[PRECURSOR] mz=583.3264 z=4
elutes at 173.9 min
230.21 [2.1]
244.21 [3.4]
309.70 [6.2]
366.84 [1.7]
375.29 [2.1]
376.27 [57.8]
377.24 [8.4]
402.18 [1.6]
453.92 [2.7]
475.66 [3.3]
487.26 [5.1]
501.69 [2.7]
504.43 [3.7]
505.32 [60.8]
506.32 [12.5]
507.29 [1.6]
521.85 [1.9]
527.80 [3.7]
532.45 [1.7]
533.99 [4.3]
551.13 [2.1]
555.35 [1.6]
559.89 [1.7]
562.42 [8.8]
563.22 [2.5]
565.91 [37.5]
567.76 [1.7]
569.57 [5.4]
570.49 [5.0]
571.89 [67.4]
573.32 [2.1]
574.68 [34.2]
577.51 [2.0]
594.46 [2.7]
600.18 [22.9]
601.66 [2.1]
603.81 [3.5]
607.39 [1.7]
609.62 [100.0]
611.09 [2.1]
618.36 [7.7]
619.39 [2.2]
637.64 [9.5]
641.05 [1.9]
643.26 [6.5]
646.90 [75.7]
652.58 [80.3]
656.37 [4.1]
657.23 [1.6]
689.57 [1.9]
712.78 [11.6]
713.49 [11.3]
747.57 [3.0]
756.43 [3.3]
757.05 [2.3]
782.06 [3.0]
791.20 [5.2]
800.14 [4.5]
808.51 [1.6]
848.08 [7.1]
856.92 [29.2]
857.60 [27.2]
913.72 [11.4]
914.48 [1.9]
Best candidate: [+229.1629]-AFYAELHHIISSNLEK[+229.1629]
ID confidence: high
PTMs: a TMT 6/10/11-plex tag on the N-terminus and a TMT 6/10/11-plex tag on K16
Precursor mass error: -3.1 ppm
Share of listed intensity explained: 61%
Measured neutral mass: 2329.276 Da
Order not shown by the fragments: A1-H8
Peak annotations:
mz,ion
376.27,y1
377.24,y1 isotope
487.26,y2-H2O
505.32,y2
506.32,y2 isotope
571.89,b13+++
600.18,b8++
609.62,b14+++
618.36,y3
619.39,y3 isotope
652.58,b15+++
656.37,b9++
712.78,b10++
756.43,b11++
800.14,b12++
856.92,b13++
913.72,b14++

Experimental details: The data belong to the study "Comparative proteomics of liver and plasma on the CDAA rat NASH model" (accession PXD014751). Sample: Rattus norvegicus. Proteolytic enzyme: trypsin. These are CID spectra acquired on Orbitrap Fusion Lumos. Expect fragment mass errors of up to 0.5 m/z.